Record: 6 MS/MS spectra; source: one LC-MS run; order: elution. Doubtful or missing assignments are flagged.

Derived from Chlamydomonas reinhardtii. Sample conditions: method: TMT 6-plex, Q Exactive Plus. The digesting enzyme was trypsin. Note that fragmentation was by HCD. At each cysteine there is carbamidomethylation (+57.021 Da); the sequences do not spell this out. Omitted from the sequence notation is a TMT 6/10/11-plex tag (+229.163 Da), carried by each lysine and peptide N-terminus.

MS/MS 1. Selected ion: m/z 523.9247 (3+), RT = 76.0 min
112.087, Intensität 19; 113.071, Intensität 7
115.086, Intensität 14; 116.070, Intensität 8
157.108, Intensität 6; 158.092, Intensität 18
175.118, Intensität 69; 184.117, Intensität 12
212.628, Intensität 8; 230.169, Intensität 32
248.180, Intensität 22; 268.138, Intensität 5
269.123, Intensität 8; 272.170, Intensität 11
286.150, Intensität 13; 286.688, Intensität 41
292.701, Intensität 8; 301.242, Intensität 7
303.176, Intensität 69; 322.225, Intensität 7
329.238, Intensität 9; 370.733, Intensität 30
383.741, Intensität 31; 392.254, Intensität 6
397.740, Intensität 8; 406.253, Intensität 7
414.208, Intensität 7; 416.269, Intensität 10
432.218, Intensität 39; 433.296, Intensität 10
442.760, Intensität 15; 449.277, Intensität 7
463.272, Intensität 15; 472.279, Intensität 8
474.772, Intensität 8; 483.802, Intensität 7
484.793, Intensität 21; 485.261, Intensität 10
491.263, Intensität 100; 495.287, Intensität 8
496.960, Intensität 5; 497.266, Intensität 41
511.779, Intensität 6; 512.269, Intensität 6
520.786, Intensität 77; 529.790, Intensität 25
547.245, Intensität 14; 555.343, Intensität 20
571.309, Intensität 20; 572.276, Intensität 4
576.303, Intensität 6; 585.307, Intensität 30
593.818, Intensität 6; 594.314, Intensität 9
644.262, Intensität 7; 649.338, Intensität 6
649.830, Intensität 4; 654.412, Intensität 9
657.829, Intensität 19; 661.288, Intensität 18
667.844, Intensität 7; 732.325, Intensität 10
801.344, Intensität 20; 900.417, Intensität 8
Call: VSRVS(+79.97)ANDEQR
Match confidence: firm, 99%
Cleavages seen: 9 of 10
Observed mass: 1568.752 Da
Identified fragments:
491.263: precursor-H3PO4³⁺
520.786: b8-H3PO4²⁺
175.118: y1
303.176: y2
286.688: b3²⁺
432.218: y3
230.169: tag ion
370.733: b5-H3PO4²⁺
585.307: b9-H3PO4²⁺
801.344: y7-H3PO4
555.343: b3-NH3
112.087: R-NH3 immonium
158.092: y1-NH3
661.288: y5
463.272: b7-H3PO4²⁺
547.245: y4
286.150: y2-NH3
732.325: y6
416.269: b2
329.238: b1
654.412: b4-NH3
900.417: y8-H3PO4
406.253: b6-H3PO4²⁺
301.242: a1
644.262: y5-NH3
414.208: y3-H2O
157.108: y1-H2O
649.338: b10-H3PO4²⁺
572.276: y10-H3PO4²⁺

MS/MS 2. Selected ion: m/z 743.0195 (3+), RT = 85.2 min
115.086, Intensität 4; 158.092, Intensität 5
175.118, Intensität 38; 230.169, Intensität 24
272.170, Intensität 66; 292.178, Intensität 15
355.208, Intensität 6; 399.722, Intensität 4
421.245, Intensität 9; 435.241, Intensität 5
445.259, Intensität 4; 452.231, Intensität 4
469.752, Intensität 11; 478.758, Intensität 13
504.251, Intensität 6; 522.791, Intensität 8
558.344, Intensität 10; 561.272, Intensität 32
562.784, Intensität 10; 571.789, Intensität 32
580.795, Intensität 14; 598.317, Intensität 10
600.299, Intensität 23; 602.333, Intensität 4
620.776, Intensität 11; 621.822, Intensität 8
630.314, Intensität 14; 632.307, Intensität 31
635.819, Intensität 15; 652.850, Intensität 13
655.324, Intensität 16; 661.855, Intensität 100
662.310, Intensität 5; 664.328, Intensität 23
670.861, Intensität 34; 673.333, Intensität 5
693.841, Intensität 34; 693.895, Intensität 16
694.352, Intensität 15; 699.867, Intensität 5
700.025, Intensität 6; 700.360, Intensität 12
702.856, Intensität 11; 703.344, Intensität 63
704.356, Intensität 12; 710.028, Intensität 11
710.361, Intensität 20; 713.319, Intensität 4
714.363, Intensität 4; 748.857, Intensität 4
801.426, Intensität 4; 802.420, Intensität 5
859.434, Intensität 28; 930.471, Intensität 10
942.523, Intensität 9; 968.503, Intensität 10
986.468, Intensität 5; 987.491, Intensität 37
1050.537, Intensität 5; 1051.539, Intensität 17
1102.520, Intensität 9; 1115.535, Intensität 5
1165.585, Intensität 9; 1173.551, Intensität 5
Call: ARGS(+79.97)GTGASADGAGVAAGGAGGSR
Match confidence: good, 90%
Other contenders: ARGSGT(+79.97)GASADGAGVAAGGAGGSR - speculative, 10%
Cleavages seen: 11 of 23
Observed mass: 2226.037 Da
Identified fragments for the first candidate:
703.344: y9
175.118: y1
987.491: y13
571.789: b11-H3PO4²⁺
561.272: y7
632.307: y8
859.434: y11
230.169: tag ion
600.299: b12-H3PO4²⁺
664.328: b14-H3PO4²⁺
710.361: precursor-H3PO4³⁺
635.819: b13-H3PO4²⁺
292.178: b4-H3PO4²⁺
478.758: b9-H3PO4²⁺
620.776: b11²⁺
930.471: y12
1102.520: y14
504.251: y6
435.241: b8-H3PO4²⁺
802.420: y10
158.092: y1-NH3
1173.551: y15
713.319: b14²⁺
399.722: b7-H3PO4²⁺

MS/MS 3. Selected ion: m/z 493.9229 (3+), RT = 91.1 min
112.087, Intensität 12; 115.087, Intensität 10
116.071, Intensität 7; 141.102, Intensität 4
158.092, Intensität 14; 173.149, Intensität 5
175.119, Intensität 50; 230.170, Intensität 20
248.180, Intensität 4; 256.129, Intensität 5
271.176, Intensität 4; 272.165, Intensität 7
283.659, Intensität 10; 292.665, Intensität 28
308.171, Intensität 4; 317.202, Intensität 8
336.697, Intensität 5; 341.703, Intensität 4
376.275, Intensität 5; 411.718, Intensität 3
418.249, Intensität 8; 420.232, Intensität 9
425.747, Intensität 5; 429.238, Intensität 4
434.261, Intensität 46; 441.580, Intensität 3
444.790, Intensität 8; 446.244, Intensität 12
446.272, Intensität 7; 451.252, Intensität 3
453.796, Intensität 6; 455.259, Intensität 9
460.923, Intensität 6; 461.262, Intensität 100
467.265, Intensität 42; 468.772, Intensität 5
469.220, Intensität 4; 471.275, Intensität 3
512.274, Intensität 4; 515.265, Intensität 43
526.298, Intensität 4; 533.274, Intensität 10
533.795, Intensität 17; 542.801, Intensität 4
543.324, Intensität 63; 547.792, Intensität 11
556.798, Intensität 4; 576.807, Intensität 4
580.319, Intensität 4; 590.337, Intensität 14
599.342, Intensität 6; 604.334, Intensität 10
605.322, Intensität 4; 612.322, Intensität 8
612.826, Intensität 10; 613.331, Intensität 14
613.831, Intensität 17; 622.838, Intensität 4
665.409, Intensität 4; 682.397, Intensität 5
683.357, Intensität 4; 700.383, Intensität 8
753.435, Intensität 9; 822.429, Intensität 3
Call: SES(+79.97)PARPSALR
Match confidence: firm, 99%
Cleavages seen: 6 of 10
Observed mass: 1478.747 Da
Identified fragments:
461.262: precursor-H3PO4³⁺
543.324: y5
175.119: y1
434.261: y8²⁺
515.265: b3-H3PO4
230.170: tag ion
158.092: y1-NH3
446.244: b2
112.087: R-NH3 immonium
547.792: b9-H3PO4²⁺
604.334: b10-H3PO4²⁺
420.232: b6-H3PO4²⁺
753.435: y7-NH3
317.202: b1
612.322: b4-H3PO4
418.249: a2
446.272: y4
272.165: y5²⁺
468.772: y9-H3PO4²⁺
425.747: y8-NH3²⁺
256.129: internal PSA
682.397: y6-NH3
683.357: b5-H3PO4
512.274: b8-H3PO4²⁺
526.298: y5-NH3
469.220: b6²⁺
341.703: y6-NH3²⁺
271.176: y2-NH3
580.319: internal PARPSA

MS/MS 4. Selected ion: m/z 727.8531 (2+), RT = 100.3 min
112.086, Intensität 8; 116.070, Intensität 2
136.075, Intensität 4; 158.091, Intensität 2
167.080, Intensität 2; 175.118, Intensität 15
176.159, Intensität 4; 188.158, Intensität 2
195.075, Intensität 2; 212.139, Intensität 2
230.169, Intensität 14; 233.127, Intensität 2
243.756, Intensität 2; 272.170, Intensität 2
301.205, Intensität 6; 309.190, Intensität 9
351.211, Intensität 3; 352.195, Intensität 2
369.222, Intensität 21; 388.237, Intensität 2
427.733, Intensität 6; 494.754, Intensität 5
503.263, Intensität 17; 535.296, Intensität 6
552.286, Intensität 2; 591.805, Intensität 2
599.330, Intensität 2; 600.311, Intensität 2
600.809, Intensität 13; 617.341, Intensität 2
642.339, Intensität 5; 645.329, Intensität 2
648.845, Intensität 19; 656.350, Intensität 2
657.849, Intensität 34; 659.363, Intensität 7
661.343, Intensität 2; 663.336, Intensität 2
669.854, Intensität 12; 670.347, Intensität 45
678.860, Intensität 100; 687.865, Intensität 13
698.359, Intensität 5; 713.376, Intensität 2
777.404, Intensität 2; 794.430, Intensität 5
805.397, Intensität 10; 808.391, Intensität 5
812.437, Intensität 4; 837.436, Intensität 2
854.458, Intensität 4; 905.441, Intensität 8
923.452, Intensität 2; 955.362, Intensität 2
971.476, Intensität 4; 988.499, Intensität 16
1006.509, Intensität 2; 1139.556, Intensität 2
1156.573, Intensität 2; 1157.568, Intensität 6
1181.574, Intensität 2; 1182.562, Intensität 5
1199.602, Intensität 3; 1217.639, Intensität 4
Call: ASDRYPS(+79.97)PPR
Match confidence: firm, 99%
Cleavages seen: 7 of 9
Observed mass: 1453.692 Da
Identified fragments:
678.860: precursor-H3PO4²⁺
369.222: y3
503.263: b3
988.499: b7-H3PO4
175.118: y1
230.169: tag ion
805.397: b5-NH3
112.086: R-NH3 immonium
659.363: b4
301.205: b1
535.296: y5-H3PO4
427.733: y7-H3PO4²⁺
642.339: b4-NH3
494.754: b7-H3PO4²⁺
698.359: y6-H3PO4
136.075: Y immonium
854.458: y7-H3PO4
351.211: y3-H2O
388.237: b2
158.091: y1-NH3
352.195: y3-NH3
591.805: b9-H3PO4²⁺
272.170: y2

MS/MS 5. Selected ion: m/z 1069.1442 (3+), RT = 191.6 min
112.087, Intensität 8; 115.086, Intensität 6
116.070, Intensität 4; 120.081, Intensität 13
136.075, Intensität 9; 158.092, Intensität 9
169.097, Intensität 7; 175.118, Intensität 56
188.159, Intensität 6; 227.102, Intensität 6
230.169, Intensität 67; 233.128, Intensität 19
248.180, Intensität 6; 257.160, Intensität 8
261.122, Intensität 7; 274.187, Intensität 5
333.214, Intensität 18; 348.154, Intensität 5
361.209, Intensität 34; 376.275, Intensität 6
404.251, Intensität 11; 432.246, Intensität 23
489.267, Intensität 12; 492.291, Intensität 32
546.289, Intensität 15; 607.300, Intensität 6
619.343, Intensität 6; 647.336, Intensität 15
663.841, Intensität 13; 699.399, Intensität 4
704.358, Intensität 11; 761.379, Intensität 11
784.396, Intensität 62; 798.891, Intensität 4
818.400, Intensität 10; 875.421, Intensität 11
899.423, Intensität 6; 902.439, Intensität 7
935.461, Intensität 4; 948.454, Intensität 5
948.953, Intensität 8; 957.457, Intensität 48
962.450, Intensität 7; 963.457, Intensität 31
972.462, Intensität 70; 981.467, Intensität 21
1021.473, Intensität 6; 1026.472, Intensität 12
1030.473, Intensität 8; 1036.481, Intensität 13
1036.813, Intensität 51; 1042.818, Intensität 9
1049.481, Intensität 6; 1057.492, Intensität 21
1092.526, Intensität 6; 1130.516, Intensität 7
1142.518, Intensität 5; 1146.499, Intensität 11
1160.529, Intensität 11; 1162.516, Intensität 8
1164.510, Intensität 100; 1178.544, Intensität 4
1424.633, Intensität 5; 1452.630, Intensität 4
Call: MAGGTGGGGSSDPYSGGSS(+79.97)LRGTDYEAFVR
Match confidence: tentative, 60%
Other contenders: MAGGTGGGGSSDPYSGGS(+79.97)SLRGTDYEAFVR - speculative, 30%; MAGGTGGGGSSDPYS(+79.97)GGSSLRGTDYEAFVR - speculative, 5%
Observed mass: 3204.411 Da
Identified fragments for the first candidate:
1164.510: b12
972.462: y18-H3PO4²⁺
230.169: tag ion
784.396: y6
175.118: y1
361.209: b1
492.291: y4
432.246: b2
1057.492: y9
233.128: internal PY-CO
333.214: a1
546.289: b4
647.336: b5
120.081: F immonium
1036.481: precursor-H3PO4³⁺
663.841: y11²⁺
489.267: b3
761.379: b7
704.358: b6
1146.499: b12-H2O
404.251: a2
875.421: b9
818.400: b8
136.075: Y immonium
158.092: y1-NH3
112.087: R-NH3 immonium
1162.516: b24-H3PO4²⁺
257.160: y2-NH3
962.450: b10
261.122: internal PY
899.423: y7
1049.481: b11
619.343: a5
607.300: y10²⁺
274.187: y2
1424.633: b14
348.154: internal PYS
798.891: y15-H3PO4²⁺

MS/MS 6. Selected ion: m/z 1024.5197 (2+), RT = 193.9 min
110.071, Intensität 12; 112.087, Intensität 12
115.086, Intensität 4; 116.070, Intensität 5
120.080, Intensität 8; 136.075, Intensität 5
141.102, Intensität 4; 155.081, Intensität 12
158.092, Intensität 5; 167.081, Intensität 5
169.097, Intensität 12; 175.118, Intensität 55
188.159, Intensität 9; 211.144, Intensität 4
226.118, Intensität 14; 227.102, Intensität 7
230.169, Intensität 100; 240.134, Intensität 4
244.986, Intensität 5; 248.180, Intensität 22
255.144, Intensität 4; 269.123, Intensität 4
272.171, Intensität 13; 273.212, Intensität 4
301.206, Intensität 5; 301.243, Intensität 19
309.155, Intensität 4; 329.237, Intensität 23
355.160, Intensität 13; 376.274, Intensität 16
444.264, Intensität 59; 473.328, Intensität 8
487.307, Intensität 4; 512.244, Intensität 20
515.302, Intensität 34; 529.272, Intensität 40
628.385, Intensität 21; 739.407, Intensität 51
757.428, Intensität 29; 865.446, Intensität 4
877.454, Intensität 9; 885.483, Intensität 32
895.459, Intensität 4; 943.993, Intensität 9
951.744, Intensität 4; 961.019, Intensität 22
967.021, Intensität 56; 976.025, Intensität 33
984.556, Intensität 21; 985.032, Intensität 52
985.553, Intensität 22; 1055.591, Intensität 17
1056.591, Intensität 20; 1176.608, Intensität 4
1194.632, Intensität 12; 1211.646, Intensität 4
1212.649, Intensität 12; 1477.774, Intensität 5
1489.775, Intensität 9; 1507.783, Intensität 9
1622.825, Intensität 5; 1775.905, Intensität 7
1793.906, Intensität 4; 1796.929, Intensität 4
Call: VDALEQVASS(+79.97)PLPGAER
Match confidence: good, 85%
Other contenders: VDALEQVAS(+79.97)SPLPGAER - speculative, 10%
Cleavages seen: 11 of 16
Observed mass: 2047.025 Da
Identified fragments for the first candidate:
230.169: tag ion
444.264: b2
175.118: y1
739.407: y7
529.272: y5
515.302: b3
885.483: b6
757.428: b5
329.237: b1
985.553: b7 13C
628.385: b4
984.556: b7
512.244: y5-NH3
1056.591: b8 13C
301.243: a1
1055.591: b8
226.118: internal PGA
355.160: internal PGAE
155.081: internal PG
112.087: R-NH3 immonium
158.092: y1-NH3
895.459: y9-H3PO4
211.144: internal PL
487.307: a3
1211.646: b10-H3PO4